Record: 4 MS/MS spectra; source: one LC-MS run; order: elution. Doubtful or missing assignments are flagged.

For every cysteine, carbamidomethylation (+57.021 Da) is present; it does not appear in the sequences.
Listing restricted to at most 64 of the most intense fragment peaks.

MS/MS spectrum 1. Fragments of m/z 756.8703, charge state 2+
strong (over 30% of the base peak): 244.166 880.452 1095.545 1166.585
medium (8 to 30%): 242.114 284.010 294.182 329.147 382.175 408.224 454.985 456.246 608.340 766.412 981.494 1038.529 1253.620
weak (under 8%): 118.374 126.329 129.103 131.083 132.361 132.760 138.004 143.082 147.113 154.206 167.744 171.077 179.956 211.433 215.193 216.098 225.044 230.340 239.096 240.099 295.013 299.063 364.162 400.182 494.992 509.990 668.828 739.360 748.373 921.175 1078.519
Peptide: ASTSAGGTNGTSINFK, probability 0.99
Share of listed intensity explained: 63%
From protein: Interleukin-31 receptor subunit alpha (IL31RA, Q8NI17)
Matched peaks:
129.103,y1-H2O
131.083,a2
147.113,y1
216.098,int. TN
242.114,b3-H2O
294.182,y2
329.147,b4-H2O
400.182,b5-H2O
408.224,y3
608.340,y5
668.828,y14-H2O^2
766.412,y7
880.452,y8
981.494,y9
1038.529,y10
1078.519,y11-NH3
1095.545,y11
1166.585,y12
1253.620,y13

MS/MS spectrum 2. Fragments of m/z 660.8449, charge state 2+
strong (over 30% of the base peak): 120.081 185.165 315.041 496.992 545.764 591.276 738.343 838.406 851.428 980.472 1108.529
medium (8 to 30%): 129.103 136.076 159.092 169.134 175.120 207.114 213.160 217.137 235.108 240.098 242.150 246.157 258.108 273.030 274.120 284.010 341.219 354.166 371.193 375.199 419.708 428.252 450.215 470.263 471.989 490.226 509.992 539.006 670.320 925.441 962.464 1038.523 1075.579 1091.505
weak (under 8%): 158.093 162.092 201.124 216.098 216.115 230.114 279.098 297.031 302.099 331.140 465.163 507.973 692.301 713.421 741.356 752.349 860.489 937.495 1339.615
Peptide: VLQEIFTDEAR, probability 0.99
Share of listed intensity explained: 57%
From protein: Interleukin-31 receptor subunit alpha (IL31RA, Q8NI17)
Matched peaks:
120.081,immonium F
158.093,y1-NH3
175.120,y1
185.165,a2
213.160,b2
230.114,int. QE-CO
240.098,int. QE-H2O
242.150,int. LQ
246.157,y2
258.108,int. QE
341.219,b3
371.193,int. LQE
375.199,y3
470.263,b4
490.226,y4
545.764,y9-H2O^2
591.276,y5
738.343,y6
851.428,y7
962.464,y8-H2O
980.472,y8
1091.505,y9-NH3
1108.529,y9

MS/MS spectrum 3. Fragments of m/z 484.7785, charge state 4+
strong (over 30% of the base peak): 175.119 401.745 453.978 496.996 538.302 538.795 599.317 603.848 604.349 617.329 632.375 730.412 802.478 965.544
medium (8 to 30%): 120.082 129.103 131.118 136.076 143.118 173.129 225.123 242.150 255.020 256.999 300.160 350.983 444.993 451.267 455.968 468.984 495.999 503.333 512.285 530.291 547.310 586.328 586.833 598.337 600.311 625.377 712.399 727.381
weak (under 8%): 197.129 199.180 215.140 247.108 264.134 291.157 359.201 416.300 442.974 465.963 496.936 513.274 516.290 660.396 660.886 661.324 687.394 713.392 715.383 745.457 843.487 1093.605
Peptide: KTVNSSILQYGLESLKR, probability 0.99
Share of listed intensity explained: 61%
From protein: Interleukin-31 receptor subunit alpha (IL31RA, Q8NI17)
Matched peaks:
136.076,immonium Y
175.119,y1
242.150,int. LQ
300.160,b6-H2O^2
401.745,y7^2
416.300,y3
503.333,y4
512.285,b5-H2O
513.274,b5-NH3
530.291,b5
538.302,y9-H2O^2
538.795,y9-NH3^2
547.310,y9^2
599.317,b6-H2O
603.848,y10^2
604.349,y10^2 iso1
617.329,b6
632.375,y5
660.396,y11^2
712.399,b7-H2O
713.392,b7-NH3
730.412,b7
745.457,y6
802.478,y7
843.487,b8
965.544,y8
1093.605,y9

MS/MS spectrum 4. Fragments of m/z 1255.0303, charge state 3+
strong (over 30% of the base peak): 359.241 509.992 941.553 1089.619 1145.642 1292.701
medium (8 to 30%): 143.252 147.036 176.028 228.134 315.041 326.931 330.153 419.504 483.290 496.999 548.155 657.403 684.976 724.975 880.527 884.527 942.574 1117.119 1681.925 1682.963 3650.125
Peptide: NIVGVGNLIGPQVYITTN[+0.9840]GAVYILFGFGNIQAVALR, probability 0.45; else NIVGVGNLIGPQVYITTNGAVYILFGFGNIQAVALR picked at isotope +1, probability 0.35; else NIVGVGNLIGPQ[+0.9840]VYITTNGAVYILFGFGNIQAVALR, probability 0.05
From protein: Protein FAM234B (FAM234B, A2RU67)
Matched peaks for the leading candidate:
228.134,b2
359.241,y3
483.290,b5
657.403,y6
880.527,b9
884.527,y8
941.553,y9
1145.642,y11
1292.701,y12
1681.925,y15

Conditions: The sample was sourced from Homo sapiens. These are HCD spectra.